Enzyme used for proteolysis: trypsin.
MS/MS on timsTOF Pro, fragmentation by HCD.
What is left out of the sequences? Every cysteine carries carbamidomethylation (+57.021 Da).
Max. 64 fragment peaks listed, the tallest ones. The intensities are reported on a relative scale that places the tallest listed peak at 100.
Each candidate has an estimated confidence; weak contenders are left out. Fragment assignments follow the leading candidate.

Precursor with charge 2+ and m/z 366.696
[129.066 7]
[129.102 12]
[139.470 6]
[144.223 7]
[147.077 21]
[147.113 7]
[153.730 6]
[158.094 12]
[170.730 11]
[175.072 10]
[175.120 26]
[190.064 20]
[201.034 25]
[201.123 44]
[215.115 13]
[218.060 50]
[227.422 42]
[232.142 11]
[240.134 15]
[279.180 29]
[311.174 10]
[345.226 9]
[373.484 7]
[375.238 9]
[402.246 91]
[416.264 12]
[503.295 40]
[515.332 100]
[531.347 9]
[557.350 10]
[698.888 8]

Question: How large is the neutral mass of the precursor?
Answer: The value is 731.377 Da, the product of (m/z − 1.00728) and 2.

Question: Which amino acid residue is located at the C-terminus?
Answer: Arginine [R].

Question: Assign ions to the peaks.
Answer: 158.094 = y1-NH3; 175.120 = y1; 190.064 = a2; 215.115 = y2-NH3; 218.060 = b2; 232.142 = y2; 345.226 = y3; 402.246 = y4; 515.332 = y5

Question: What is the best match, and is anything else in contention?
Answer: GCLGIGR (prob. 99%)

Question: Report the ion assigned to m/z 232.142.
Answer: That peak, m/z 232.142, is y2: the last 2 residues (GR), charge 1+.

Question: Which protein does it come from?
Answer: Integrator complex subunit 14 (INTS14, Q96SY0), residues 117 to 123; number of other genes with the same peptide: 1.

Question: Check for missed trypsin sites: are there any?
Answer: No.